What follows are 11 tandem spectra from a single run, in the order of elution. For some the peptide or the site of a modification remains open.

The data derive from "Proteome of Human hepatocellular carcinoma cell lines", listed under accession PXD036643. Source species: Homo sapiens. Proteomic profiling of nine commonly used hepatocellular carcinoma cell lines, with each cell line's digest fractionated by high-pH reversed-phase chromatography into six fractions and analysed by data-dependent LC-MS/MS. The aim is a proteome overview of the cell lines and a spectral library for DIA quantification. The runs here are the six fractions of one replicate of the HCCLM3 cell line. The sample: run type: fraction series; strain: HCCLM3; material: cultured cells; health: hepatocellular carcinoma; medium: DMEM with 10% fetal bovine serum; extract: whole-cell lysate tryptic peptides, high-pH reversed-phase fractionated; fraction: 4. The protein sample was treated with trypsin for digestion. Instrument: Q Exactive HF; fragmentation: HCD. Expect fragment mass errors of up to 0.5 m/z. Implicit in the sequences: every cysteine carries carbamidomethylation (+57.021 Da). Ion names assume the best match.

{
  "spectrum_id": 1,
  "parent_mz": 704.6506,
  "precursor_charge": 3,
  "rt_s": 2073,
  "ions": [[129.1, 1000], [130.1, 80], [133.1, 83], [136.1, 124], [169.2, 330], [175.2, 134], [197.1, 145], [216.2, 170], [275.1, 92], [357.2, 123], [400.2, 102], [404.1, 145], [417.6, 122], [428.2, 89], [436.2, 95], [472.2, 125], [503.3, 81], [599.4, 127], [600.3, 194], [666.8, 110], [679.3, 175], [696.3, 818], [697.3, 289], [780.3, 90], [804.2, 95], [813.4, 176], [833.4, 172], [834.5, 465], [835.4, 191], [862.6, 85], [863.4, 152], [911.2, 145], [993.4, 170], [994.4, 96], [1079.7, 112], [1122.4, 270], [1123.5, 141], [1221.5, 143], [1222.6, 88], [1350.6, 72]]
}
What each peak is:
m/z 175.2: y1 +R
m/z 436.2: y3 +FN
m/z 599.4: y4 +Y
m/z 696.3: y5 +P
m/z 833.4: y6 +H
m/z 993.4: y7 +C
m/z 1122.4: y8 +E
m/z 1221.5: y9 +V
m/z 862.6: y13^2
m/z 911.2: y14^2 +P
m/z 679.3: y5-NH3
m/z 275.1: b2-NH3
m/z 863.4: a7
m/z 136.1: imm Y
m/z 697.3: y5 isotope
m/z 994.4: y7 isotope
m/z 1123.5: y8 isotope
m/z 1222.6: y9 isotope
Peptide matches:
- YKPVCN[Deamidated]QVECHPYFNR (0.55)
- YKPVCNQ[Deamidated]VECHPYFNR (0.35)
- YKPVCNQVECHPYFN[Deamidated]R (0.05)
Observed mass: 2110.930 Da

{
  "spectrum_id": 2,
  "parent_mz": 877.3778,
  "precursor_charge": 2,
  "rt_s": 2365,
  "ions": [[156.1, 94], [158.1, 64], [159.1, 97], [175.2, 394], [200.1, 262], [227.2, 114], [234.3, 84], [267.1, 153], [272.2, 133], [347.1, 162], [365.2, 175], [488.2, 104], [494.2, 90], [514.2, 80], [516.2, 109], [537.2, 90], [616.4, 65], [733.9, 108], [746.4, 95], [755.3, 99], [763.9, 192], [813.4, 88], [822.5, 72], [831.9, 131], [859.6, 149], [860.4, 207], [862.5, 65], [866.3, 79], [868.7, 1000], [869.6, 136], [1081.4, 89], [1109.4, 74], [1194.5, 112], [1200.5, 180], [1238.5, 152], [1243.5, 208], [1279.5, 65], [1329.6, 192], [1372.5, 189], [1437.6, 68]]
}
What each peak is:
m/z 175.2: y1 +R
m/z 860.4: y7
m/z 1238.5: y10 +SCM
m/z 763.9: y12^2 +HE[Cation:Na]
m/z 365.2: b3 +NIH
m/z 516.2: b4 +E[Cation:Na]
m/z 1109.4: b9
m/z 1279.5: b11 +IG
m/z 158.1: y1-NH3
m/z 272.2: y2-NH3
m/z 514.2: y4-H2O
m/z 1372.5: y11-NH3
m/z 347.1: b3-H2O
m/z 746.4: b6-NH3
m/z 200.1: a2
m/z 488.2: a4
m/z 866.3: a7
m/z 1081.4: a9
m/z 1194.5: a10
m/z 1437.6: a12
m/z 868.7: prec-H2O^2
m/z 159.1: imm W
Peptide matches:
- NIHESCMSQIGWNR with a sodium ion in place of a proton (+21.982 Da); the site is not settled (0.90)
Observed mass: 1752.741 Da

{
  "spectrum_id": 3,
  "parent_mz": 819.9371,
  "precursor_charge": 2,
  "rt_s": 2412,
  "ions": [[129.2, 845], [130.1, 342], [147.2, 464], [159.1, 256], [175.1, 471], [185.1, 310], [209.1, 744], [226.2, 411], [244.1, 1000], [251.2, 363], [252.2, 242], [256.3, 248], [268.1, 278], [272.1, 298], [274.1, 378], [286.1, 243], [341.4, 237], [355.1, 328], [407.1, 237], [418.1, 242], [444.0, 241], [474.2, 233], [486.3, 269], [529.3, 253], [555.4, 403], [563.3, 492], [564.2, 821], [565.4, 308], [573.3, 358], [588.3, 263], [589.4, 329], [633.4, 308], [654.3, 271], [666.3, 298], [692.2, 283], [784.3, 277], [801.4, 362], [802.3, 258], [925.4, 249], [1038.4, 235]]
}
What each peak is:
m/z 147.2: y1 +K
m/z 529.3: y5
m/z 633.4: y12^2
m/z 444.0: b4
m/z 925.4: b8
m/z 1038.4: b9 +L
m/z 555.4: b10^2 +A
m/z 129.2: y1-H2O
m/z 355.1: b3-H2O
m/z 784.3: a7
m/z 226.2: b2-H2O or y2-H2O
m/z 244.1: y2 or b2
Peptide matches:
- DKEACAHLLAITAPK selected as M+1 (0.99)
Modified residues: only the fixed ones
Molecular formula: C71H120N20O22S
Intensity explained: 35%
Bonds covered: 6 of 14
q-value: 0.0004
Observed mass: 1637.860 Da (M+1 peak)
Order not fixed by the main ion series: D1-E3, C5-L8, I11-P14

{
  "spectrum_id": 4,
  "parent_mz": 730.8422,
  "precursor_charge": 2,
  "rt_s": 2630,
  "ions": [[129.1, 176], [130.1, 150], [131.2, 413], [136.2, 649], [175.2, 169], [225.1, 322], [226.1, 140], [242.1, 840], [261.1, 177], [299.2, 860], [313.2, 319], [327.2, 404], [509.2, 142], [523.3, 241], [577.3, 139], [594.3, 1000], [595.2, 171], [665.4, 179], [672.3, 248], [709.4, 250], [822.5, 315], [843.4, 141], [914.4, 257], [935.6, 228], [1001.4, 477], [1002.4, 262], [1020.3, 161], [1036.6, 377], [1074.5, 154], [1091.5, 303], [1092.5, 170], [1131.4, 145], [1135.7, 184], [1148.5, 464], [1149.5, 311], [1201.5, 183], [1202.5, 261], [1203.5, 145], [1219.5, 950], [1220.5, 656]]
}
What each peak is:
m/z 261.1: y2 +NK
m/z 843.4: y7
m/z 914.4: y8 +A
m/z 1001.4: y9 +S
m/z 1148.5: y10 +F
m/z 1219.5: y11 +A
m/z 242.1: b2 +LQ
m/z 313.2: b3 +A
m/z 129.1: y1-H2O
m/z 1131.4: y10-NH3
m/z 1201.5: y11-H2O
m/z 1202.5: y11-NH3
m/z 665.4: y12-H2O^2
m/z 225.1: b2-NH3
m/z 672.3: b7-NH3
m/z 935.6: b9-H2O
m/z 1002.4: y9 isotope
m/z 1149.5: y10 isotope
m/z 1203.5: y11-NH3 isotope
m/z 1220.5: y11 isotope
Peptide matches:
- LQAFSAAIESCNK + a sodium ion in place of a proton (+21.982 Da) (site open) (0.90)
Observed mass: 1459.670 Da

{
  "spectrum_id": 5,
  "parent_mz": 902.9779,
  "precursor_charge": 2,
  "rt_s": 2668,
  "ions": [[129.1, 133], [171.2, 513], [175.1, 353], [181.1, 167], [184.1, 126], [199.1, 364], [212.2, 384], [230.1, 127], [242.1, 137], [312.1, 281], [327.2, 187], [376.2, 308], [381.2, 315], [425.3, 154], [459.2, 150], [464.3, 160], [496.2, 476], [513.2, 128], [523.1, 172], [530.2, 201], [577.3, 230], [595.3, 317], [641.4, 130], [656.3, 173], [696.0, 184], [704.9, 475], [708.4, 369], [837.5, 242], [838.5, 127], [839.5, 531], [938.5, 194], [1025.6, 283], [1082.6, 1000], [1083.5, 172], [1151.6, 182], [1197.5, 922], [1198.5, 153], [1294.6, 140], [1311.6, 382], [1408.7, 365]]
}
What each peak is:
m/z 175.1: y1 +R
m/z 312.1: y2 +H
m/z 425.3: y3 +L
m/z 496.2: y4 +A
m/z 595.3: y5 +V
m/z 708.4: y6 +L
m/z 837.5: y7 +E
m/z 938.5: y8 +T
m/z 1025.6: y9 +S
m/z 513.2: y9^2
m/z 1082.6: y10 +G
m/z 1197.5: y11 +N[Deamidated]
m/z 1311.6: y12 +N
m/z 656.3: y12^2
m/z 1408.7: y13 +P
m/z 704.9: y13^2
m/z 199.1: b2 +VV
m/z 577.3: y5-H2O
m/z 1294.6: y12-NH3
m/z 696.0: y13-H2O^2
m/z 181.1: b2-H2O
m/z 171.2: a2
m/z 838.5: y7 isotope
m/z 1083.5: y10 isotope
m/z 1198.5: y11 isotope
Peptide matches:
- VVPTPNN[Deamidated]GSTELVALHR (0.95)
Modified residues: deamidation on N7
Molecular formula: C78H129N23O26
Intensity explained: 72%
Bonds covered: 14 of 16
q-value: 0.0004
Observed mass: 1803.941 Da
Order not fixed by the main ion series: P3-T4

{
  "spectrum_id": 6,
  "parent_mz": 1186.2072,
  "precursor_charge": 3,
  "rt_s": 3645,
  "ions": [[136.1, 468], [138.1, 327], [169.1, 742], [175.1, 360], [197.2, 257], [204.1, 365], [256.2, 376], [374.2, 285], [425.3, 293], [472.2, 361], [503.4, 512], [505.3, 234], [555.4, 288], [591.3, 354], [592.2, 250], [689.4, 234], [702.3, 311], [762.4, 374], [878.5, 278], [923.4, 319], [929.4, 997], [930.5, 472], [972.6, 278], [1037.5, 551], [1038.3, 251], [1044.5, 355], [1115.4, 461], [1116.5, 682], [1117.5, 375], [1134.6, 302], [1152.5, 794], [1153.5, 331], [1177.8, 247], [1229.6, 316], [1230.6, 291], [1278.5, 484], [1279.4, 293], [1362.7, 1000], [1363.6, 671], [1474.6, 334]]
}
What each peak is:
m/z 175.1: y1 +R
m/z 425.3: y3 +SY
m/z 702.3: y5 +NY
m/z 929.4: y8 +GGL
m/z 1044.5: y9 +N[Deamidated]
m/z 1115.4: y10 +A
m/z 1278.5: y11 +Y
m/z 689.4: y12^2 +V
m/z 1474.6: y13 +P
m/z 1134.6: b11
m/z 1116.5: b11-H2O
m/z 1229.6: b12-H2O
m/z 1362.7: b27-H2O^2
m/z 136.1: imm Y
m/z 930.5: y8 isotope
m/z 1117.5: b11-H2O isotope
m/z 1230.6: b12-H2O isotope
m/z 1279.4: y11 isotope
Peptide matches:
- DSAAITHSTYSLPASSYSQDPVYAN[Deamidated]GGLNYSYR (0.85)
Modified residues: deamidation on N25
Molecular formula: C156H226N40O56
Intensity explained: 49%
Bonds covered: 10 of 32
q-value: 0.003
Observed mass: 3555.600 Da
Order not fixed by the main ion series: D1-S11, L12-D20, G26-L28, N29-Y30, S31-Y32

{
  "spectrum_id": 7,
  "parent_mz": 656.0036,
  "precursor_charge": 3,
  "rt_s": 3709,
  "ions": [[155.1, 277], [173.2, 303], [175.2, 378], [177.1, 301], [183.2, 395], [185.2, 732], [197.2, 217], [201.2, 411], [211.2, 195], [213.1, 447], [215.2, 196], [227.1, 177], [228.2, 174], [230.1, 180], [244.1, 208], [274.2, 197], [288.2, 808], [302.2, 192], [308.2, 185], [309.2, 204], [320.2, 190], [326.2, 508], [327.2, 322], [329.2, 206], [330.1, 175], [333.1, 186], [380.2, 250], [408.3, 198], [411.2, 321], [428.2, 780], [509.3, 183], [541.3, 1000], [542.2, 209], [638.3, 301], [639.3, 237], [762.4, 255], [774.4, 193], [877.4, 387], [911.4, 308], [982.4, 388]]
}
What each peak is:
m/z 175.2: y1 +R
m/z 288.2: y2 +L
m/z 774.4: y6
m/z 911.4: y7 +H
m/z 982.4: y8 +A
m/z 541.3: y9^2 +V
m/z 877.4: y15^2
m/z 213.1: b2 +LV
m/z 326.2: b3 +L
m/z 308.2: b3-H2O
m/z 185.2: a2
Peptide matches:
- LVLCGDLNVAHEEIDLR (0.99)
Modified residues: only the fixed ones
Molecular formula: C84H140N24O28S
Intensity explained: 42%
Bonds covered: 8 of 16
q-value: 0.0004
Observed mass: 1964.989 Da
Order not fixed by the main ion series: L1-V2, C4-N8, E12-D15

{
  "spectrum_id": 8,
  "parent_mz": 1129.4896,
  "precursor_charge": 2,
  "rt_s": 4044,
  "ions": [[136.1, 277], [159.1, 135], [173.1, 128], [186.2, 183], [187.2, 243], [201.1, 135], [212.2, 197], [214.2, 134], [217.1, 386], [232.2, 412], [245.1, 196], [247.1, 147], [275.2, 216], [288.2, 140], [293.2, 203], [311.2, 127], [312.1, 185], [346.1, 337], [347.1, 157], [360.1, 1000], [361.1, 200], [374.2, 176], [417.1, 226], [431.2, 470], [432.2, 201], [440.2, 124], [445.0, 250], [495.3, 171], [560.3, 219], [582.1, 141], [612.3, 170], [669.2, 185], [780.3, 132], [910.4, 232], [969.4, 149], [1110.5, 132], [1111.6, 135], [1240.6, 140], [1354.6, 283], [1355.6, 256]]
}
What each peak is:
m/z 311.2: y2 +EY
m/z 232.2: b2 +AC
m/z 346.1: b3 +N
m/z 445.0: b4 +V
m/z 1111.6: b10
m/z 1240.6: b11 +E
m/z 293.2: y2-H2O
m/z 214.2: b2-H2O
m/z 669.2: b6-H2O
m/z 417.1: a4
m/z 136.1: imm Y
Peptide matches:
- ACNVLQ[Deamidated]SSHLEDYPFNAEY (0.35)
- ACNVLQSSHLEDYPFN[Deamidated]AEY (0.25)
- ACNVLQSSHLEDYPFNAEY selected as M+1 (0.10)
- ACN[Deamidated]VLQSSHLEDYPFNAEY (0.10)
Observed mass: 2256.965 Da

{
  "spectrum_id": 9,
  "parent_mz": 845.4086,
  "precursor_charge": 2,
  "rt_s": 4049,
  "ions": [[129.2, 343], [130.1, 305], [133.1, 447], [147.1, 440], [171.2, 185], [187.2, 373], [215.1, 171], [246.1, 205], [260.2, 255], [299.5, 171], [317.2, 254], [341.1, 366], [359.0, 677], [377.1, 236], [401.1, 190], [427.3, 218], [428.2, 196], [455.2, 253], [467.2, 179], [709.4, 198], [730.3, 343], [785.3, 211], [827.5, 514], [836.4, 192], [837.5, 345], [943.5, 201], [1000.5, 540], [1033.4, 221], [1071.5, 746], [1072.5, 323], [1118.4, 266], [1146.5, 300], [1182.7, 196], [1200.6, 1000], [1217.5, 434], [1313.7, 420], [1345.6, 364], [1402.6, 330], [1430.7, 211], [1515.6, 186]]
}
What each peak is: none
Peptide matches: not identified
Observed mass: 1688.803 Da

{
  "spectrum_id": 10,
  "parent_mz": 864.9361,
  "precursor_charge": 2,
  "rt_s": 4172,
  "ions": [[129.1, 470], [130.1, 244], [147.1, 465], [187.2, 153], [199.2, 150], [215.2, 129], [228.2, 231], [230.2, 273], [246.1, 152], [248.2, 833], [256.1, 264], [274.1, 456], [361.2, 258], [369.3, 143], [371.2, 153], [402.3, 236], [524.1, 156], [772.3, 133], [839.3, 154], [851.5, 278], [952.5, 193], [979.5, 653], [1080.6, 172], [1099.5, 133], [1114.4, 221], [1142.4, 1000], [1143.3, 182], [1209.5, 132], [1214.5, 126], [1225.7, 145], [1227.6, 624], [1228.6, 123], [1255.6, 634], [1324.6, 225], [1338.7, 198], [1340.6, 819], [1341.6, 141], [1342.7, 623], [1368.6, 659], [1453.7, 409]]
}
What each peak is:
m/z 147.1: y1 +K
m/z 248.2: y2 +T
m/z 361.2: y3 +I
m/z 979.5: y9
m/z 1080.6: y10 +T
m/z 1227.6: y11 +F
m/z 1342.7: y12 +D
m/z 274.1: b3 +DGT
m/z 1142.4: b11
m/z 1255.6: b12 +L
m/z 1368.6: b13 +L
m/z 129.1: y1-H2O
m/z 230.2: y2-H2O
m/z 1324.6: y12-H2O
m/z 256.1: b3-H2O
m/z 369.3: b4-H2O
m/z 246.1: a3
m/z 1114.4: a11
m/z 1453.7: a14
m/z 1143.3: b11 isotope
m/z 1228.6: y11 isotope
Peptide matches:
- DGTIDFTPGSELLITK with a sodium ion in place of a proton (+21.982 Da) (unlocalised) (0.90)
Observed mass: 1727.858 Da

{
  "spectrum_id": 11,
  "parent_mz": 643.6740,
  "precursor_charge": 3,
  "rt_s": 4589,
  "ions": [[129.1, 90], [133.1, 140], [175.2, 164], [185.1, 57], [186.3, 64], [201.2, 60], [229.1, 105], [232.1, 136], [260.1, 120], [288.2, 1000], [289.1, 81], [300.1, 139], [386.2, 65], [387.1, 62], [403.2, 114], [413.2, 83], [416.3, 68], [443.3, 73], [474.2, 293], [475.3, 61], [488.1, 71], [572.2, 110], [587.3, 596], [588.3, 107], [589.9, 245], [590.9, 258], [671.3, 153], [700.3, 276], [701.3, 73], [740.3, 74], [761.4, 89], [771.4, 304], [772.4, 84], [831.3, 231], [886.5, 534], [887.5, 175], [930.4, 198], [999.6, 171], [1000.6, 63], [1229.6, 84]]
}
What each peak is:
m/z 175.2: y1 +R
m/z 288.2: y2 +I
m/z 403.2: y3 +D
m/z 474.2: y4 +A
m/z 587.3: y5 +L
m/z 700.3: y6 +L
m/z 771.4: y7 +A
m/z 886.5: y8 +D
m/z 999.6: y9 +I
m/z 186.3: b2 +GK
m/z 443.3: b4 +QE
m/z 572.2: b5 +E
m/z 671.3: b6 +V
m/z 831.3: b7 +C
m/z 416.3: b7^2
m/z 930.4: b8 +V
m/z 1229.6: b11 +IDA
m/z 475.3: y4 isotope
m/z 588.3: y5 isotope
m/z 701.3: y6 isotope
m/z 772.4: y7 isotope
m/z 887.5: y8 isotope
m/z 1000.6: y9 isotope
Peptide matches:
- GKQEEVCVIDALLADIR (0.99)
Modified residues: only the fixed ones
Molecular formula: C82H141N23O28S
Intensity explained: 73%
Bonds covered: 14 of 16
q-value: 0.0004
Observed mass: 1928.000 Da
Order not fixed by the main ion series: G1-K2, Q3-E4